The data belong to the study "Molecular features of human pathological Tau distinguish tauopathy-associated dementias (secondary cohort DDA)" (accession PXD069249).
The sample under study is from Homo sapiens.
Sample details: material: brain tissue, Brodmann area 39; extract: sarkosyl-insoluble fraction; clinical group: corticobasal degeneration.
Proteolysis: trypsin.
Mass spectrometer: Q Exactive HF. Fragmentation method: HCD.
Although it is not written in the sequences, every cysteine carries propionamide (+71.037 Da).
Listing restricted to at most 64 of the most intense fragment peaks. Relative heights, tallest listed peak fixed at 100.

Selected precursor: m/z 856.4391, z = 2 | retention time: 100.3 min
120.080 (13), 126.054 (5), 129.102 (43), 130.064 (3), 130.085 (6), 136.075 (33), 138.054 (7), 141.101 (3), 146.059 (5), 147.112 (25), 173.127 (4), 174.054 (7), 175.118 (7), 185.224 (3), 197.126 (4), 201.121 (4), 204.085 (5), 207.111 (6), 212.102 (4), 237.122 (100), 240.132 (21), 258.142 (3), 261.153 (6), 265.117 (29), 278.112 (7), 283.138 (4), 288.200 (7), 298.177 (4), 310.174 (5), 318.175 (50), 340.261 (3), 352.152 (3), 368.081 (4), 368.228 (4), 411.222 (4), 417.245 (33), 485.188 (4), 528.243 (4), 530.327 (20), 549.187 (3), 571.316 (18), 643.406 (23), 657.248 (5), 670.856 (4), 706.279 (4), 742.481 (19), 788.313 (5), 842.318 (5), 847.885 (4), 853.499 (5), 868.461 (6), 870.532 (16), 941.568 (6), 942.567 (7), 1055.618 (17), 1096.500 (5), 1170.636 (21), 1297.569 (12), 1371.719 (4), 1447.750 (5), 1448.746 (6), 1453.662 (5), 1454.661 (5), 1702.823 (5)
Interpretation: TYSW[Trp->Kynurenin]DNAQVILVGNK
Chance of being right: 45%
Alternative assignments: TYSW[Trp->Kynurenin]DNAQVLLVGNK 45%
Interpreted peaks (best match):
147.11 y1+
261.15 y2+
318.18 y3+
417.25 y4+
530.33 y5+
643.41 y6+
742.48 y7+
870.53 y8+
941.57 y9+
1055.62 y10+
1170.64 y11+
1447.75 y13+
265.12 b2+
352.15 b3+
657.25 b5+
842.32 b7+
129.10 y1-H2O+
130.09 y1-NH3+
853.50 y8-NH3+
237.12 a2+
278.11 internal-SW[Trp->Kynurenin]
136.08 Y immonium
942.57 y9+ M+1
1448.75 y13+ M+1